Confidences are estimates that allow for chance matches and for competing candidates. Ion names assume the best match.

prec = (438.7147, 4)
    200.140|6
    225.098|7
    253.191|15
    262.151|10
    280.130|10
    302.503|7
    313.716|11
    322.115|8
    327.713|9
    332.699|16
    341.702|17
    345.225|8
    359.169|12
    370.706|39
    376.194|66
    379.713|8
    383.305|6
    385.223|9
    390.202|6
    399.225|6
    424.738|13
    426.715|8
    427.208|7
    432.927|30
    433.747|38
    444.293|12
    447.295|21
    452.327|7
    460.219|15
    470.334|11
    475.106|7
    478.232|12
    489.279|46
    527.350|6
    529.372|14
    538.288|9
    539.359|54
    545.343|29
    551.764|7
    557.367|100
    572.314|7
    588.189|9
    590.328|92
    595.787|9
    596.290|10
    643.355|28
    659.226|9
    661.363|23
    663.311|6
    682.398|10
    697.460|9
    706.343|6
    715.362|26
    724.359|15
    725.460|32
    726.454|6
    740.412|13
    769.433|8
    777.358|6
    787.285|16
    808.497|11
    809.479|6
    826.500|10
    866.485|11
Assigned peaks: 345.225 is y3 +VAR | 444.293 is y4 +V | 545.343 is y5 +T | 682.398 is y6 +H | 341.702 is y6++ | 769.433 is y7 +S | 385.223 is y7++ | 866.485 is y8 +P | 433.747 is y8++ | 475.106 is b3 +DC[+119.0041]H | 588.189 is b4 +L | 659.226 is b5 +A | 787.285 is b6 +Q | 332.699 is y6-H2O++ | 424.738 is y8-H2O++
Interpretation: DC[+119.0041]HLAQVPSHTVVAR (prob. 85%) or none of these (prob. 15%)
Elemental formula: C72H118N24O23S2 | Theoretical neutral mass: 1750.8243 Da | Bond coverage: 10 of 14 | Protein: Serotransferrin (TF, P02787) | Position in protein: 259-273 | Protein's organism: Homo sapiens

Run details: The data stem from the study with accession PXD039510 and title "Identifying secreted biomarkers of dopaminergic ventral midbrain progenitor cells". The sample under study is from Homo sapiens. Recorded for this sample: method: label-free LC-MS/MS, Q Exactive HF-X. The proteins had been digested by trypsin. Method used for fragmentation: HCD.